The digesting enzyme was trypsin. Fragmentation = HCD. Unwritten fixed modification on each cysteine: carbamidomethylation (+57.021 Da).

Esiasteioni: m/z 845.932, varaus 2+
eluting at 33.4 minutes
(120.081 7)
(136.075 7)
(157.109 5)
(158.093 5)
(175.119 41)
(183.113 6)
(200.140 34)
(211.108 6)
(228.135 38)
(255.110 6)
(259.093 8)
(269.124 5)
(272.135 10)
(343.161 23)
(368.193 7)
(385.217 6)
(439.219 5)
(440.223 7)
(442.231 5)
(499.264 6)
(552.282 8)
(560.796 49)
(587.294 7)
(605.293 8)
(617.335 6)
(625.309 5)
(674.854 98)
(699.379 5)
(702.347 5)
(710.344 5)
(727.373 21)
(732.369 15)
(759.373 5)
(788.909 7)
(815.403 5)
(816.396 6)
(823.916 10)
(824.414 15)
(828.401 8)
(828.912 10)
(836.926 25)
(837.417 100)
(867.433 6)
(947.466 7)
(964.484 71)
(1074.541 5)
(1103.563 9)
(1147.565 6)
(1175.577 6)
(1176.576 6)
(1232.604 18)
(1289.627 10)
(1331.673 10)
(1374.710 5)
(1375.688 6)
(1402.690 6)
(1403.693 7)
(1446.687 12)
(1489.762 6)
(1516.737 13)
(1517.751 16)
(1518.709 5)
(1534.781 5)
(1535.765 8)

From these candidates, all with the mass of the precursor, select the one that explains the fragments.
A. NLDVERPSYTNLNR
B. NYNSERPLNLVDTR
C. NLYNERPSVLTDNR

A, which is NLDVERPSYTNLNR. Matching b and y ions: 17 for A, 3 for B and 6 for C.

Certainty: 99%
Identified fragments:
175.12  y1
617.34  y5
867.43  y7
964.48  y8
560.80  y9++
625.31  y10++
674.85  y11++
732.37  y12++
788.91  y13++
228.14  b2
343.16  b3
442.23  b4
727.37  b6
1175.58  b10
1289.63  b11
1402.69  b12
1516.74  b13
157.11  y1-H2O
158.09  y1-NH3
272.14  y2-NH3
385.22  y3-NH3
499.26  y4-NH3
947.47  y8-NH3
1103.56  y9-NH3
552.28  y9-NH3++
1232.60  y10-NH3
1331.67  y11-NH3
1446.69  y12-NH3
211.11  b2-NH3
710.34  b6-NH3
200.14  a2
699.38  a6
1374.71  a12
836.93  prec-H2O++
837.42  prec-NH3++
136.08  immonium Y
1176.58  b10 13C
1403.69  b12 13C
1517.75  b13 13C